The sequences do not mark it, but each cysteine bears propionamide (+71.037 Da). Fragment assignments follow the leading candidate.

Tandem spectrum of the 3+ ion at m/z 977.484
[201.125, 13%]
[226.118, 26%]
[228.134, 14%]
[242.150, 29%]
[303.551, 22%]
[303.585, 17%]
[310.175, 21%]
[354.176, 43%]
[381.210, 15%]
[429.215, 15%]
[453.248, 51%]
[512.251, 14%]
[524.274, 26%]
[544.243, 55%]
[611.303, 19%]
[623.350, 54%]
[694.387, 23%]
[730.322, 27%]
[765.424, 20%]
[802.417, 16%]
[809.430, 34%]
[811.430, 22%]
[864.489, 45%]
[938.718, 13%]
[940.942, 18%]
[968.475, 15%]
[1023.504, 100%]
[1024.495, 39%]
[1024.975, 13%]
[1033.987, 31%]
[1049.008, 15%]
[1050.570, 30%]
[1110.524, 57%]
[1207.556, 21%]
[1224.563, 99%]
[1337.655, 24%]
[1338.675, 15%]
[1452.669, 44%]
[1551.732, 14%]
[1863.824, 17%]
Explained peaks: 201.125 -> internal-SL | 226.118 -> internal-QP | 228.134 -> internal-QV | 242.150 -> b2 | 310.175 -> y2 | 354.176 -> internal-QPQ | 381.210 -> y3 | 429.215 -> internal-PTMV | 453.248 -> internal-PQQV | 512.251 -> y9++ | 544.243 -> internal-PTMVD | 611.303 -> y5 | 623.350 -> internal-PQQVAV | 694.387 -> b6 | 765.424 -> b7 | 811.430 -> y7 | 864.489 -> b8 | 940.942 -> y17++ | 1023.504 -> y9 | 1024.975 -> y18-H2O++ | 1033.987 -> y18++ | 1050.570 -> b9 | 1110.524 -> y10 | 1207.556 -> y11-NH3 | 1224.563 -> y11 | 1337.655 -> y12 | 1452.669 -> y13 | 1551.732 -> y14
Best match: IQPQQVAVWPTMVDINSPDSLTEAYK
Estimated confidence: good, 90%
Modifications: none; Formula: C131H204N32O42S; Intensity explained: 78%; Species: Bos taurus; Order taken from the database: I1-Q2, P3-V6, P10-M12, P18-D19, S20-L21, T22-E23, Y25-K26

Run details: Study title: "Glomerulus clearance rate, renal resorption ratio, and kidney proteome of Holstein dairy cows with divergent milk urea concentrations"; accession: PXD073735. Biological source: Bos taurus. Conditions of this sample: strain: German Holstein; material: kidney cortex and medulla; medium: total mixed ration, 15% crude protein. Proteins were cut into peptides with trypsin. Instrument: Q Exactive HF.